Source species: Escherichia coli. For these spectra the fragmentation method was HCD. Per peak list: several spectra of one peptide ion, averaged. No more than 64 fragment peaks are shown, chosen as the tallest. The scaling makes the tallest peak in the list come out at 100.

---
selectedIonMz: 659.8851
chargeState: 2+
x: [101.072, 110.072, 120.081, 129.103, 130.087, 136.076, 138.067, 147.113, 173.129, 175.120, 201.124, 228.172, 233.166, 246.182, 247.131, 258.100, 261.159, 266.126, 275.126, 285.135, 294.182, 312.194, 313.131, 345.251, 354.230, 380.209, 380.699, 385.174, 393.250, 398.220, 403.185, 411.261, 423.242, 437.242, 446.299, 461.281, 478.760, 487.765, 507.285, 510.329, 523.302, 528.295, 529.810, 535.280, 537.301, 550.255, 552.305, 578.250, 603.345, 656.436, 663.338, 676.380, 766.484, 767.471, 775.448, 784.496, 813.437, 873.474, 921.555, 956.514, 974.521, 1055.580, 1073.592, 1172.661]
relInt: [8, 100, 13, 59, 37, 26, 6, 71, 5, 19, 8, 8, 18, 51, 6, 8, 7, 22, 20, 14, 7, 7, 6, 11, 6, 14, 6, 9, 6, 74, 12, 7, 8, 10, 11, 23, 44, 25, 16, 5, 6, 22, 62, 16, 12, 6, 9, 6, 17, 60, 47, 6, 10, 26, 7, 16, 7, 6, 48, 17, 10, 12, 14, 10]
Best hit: IFHHQPLTVVK (prob. 0.99)
Mods: none
Chemical formula: C63H99N17O14
Matched intensity: 89%
Protein: Fe(3+) dicitrate-binding periplasmic protein FecB (fecB, P15028)
Residues: 290-300
Residues whose order the peaks leave open: none
Matched peaks: y1 147.113 | y2 246.182 | y3 345.251 | y4 446.299 | y6 656.436 | y7 784.496 | y8 921.555 | y8(2+) 461.281 | y9(2+) 529.810 | y10(2+) 603.345 | b2 261.159 | b3 398.220 | b4 535.280 | b5 663.338 | b6(2+) 380.699 | b7 873.474 | b7(2+) 437.242 | b8 974.521 | b8(2+) 487.765 | b9 1073.592 | b9(2+) 537.301 | b10 1172.661 | y1-H2O 129.103 | y1-NH3 130.087 | y2-H2O 228.172 | y7-H2O 766.484 | y7-NH3 767.471 | b3-H2O 380.209 | b8-H2O 956.514 | b8-H2O(2+) 478.760 | b9-H2O 1055.580 | b9-H2O(2+) 528.295 | a2 233.166 | a4 507.285 | internal TV-CO 173.129 | internal TV 201.124 | internal HH-CO 247.131 | internal HQ 266.126 | internal HH 275.126 | internal FH 285.135 | internal PLT-H2O 294.182 | internal PLT 312.194 | internal HHQ 403.185 | internal PLTV 411.261 | internal PLTVV 510.329 | internal FHHQ 550.255 | imm(Q) 101.072 | imm(H) 110.072 | imm(F) 120.081